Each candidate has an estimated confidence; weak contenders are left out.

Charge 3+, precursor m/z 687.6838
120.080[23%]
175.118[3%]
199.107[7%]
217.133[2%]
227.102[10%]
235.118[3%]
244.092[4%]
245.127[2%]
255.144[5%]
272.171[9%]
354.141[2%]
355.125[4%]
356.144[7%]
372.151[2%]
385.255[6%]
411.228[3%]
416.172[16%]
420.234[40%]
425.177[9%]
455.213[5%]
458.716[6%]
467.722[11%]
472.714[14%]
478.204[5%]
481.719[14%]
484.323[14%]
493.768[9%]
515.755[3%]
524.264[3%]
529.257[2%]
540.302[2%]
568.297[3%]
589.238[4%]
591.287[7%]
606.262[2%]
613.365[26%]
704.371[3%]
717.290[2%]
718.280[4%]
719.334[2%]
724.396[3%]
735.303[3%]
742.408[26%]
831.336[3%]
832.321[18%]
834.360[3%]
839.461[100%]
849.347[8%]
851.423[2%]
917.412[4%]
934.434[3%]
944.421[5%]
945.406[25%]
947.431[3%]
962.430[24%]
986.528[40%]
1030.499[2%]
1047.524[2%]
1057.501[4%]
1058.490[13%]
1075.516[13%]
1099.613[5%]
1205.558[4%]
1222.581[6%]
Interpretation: QDQPHENLIFPEEVLPR - 99%
Formula: C92H141N25O29
Calculated mass: 2060.0327 Da
Error: -1.5 ppm
From protein: Photosystem II D2 protein (psbD, P56761)
Stretches of unproven order: Q1-D2, P4-H5
Annotated peaks:
- 120.080: immonium F
- 175.118: y1
- 199.107: int PE-CO
- 217.133: int FP-CO
- 227.102: int PE
- 235.118: int PH
- 244.092: b2
- 245.127: int FP
- 255.144: y2-NH3
- 272.171: y2
- 354.141: b3-H2O
- 355.125: b3-NH3
- 356.144: int PEE
- 372.151: b3
- 385.255: y3
- 411.228: y7-H2O^2
- 416.172: b7-H2O^2
- 420.234: y7^2
- 425.177: b7^2
- 455.213: int PEEV
- 472.714: b8-H2O^2
- 478.204: int DQPH
- 481.719: b8^2
- 484.323: y4
- 493.768: y8^2
- 529.257: b9-H2O^2
- 568.297: int PEEVL
- 589.238: b5-NH3
- 591.287: int PHENL
- 606.262: b5
- 613.365: y5
- 704.371: int PHENLI
- 717.290: b6-H2O
- 718.280: b6-NH3
- 724.396: y6-H2O
- 735.303: b6
- 742.408: y6
- 831.336: b7-H2O
- 832.321: b7-NH3
- 839.461: y7
- 849.347: b7
- 934.434: a8
- 944.421: b8-H2O
- 945.406: b8-NH3
- 962.430: b8
- 986.528: y8
- 1047.524: a9
- 1057.501: b9-H2O
- 1058.490: b9-NH3
- 1075.516: b9
- 1099.613: y9
- 1205.558: b10-NH3
- 1222.581: b10

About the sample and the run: The material is from Arabidopsis thaliana. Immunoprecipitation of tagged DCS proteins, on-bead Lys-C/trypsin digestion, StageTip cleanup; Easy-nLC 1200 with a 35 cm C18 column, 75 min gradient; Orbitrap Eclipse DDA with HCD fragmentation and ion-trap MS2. Conditions of this sample: genotype: DCS2 overexpression (YFP tag); treatment: immunoprecipitation bait DCS2 (YFP tag). The protease here was trypsin. Precursors were fragmented using HCD.